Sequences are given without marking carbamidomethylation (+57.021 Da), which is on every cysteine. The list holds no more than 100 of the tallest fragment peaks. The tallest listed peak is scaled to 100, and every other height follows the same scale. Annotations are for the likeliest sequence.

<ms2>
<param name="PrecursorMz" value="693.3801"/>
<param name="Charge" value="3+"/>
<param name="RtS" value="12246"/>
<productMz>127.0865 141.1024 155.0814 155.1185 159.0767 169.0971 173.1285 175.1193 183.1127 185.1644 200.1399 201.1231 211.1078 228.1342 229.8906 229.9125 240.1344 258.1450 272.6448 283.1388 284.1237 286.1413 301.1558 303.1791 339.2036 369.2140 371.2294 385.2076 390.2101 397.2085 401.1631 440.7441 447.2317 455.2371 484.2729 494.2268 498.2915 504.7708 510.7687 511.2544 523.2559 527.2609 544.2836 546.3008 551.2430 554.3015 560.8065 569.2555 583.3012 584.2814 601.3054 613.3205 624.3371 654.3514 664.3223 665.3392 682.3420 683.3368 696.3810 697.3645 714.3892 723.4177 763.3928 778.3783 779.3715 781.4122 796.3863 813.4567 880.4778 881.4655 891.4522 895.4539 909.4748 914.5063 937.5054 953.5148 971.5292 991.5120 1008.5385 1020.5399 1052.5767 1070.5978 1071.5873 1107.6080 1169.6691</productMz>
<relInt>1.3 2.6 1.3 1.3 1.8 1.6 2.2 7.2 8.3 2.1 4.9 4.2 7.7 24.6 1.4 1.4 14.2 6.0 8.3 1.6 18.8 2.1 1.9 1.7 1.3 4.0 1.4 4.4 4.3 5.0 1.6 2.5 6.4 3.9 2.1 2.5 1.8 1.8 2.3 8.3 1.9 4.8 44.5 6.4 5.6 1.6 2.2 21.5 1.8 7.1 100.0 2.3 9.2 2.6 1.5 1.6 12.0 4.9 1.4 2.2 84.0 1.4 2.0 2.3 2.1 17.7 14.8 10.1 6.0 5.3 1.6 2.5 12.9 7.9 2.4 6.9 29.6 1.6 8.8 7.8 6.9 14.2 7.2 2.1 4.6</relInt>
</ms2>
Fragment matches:
int PG-CO 127.0865
int PG 155.0814
int GT 159.0767
int TV-CO 173.1285
y1 175.1193
int TV-H2O 183.1127
a2 200.1399
int TV 201.1231
b2-NH3 211.1078
b2 228.1342
int VGT-H2O 240.1344
int VGT 258.1450
y5^2 272.6448
int PGE 284.1237
int IGD 286.1413
y6^2 301.1558
y2 303.1791
int GTVL 371.2294
int GDIV 385.2076
y3 390.2101
int PGEI 397.2085
y4 447.2317
b5-NH3 494.2268
b5 511.2544
y5-NH3 527.2609
y5 544.2836
int PGEIGD 569.2555
y6-H2O 583.3012
y6-NH3 584.2814
y6 601.3054
b6 624.3371
b7-NH3 664.3223
y7-H2O 696.3810
y7-NH3 697.3645
y7 714.3892
b8-H2O 778.3783
b8 796.3863
y8 813.4567
b9-H2O 891.4522
b9 909.4748
y9 914.5063
y10-H2O 953.5148
y10 971.5292
b10-NH3 991.5120
b10 1008.5385
y11-H2O 1052.5767
y11 1070.5978
b11 1107.6080
y12 1169.6691
Sequences that fit:
#1 INPGEIGDIVVGTVLGPGSQR, 99%
Precursor error: +0.8 ppm | Explained intensity: 81% | Bond coverage: 16 of 20

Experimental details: Peptides were generated by digestion with trypsin. Run on Q Exactive.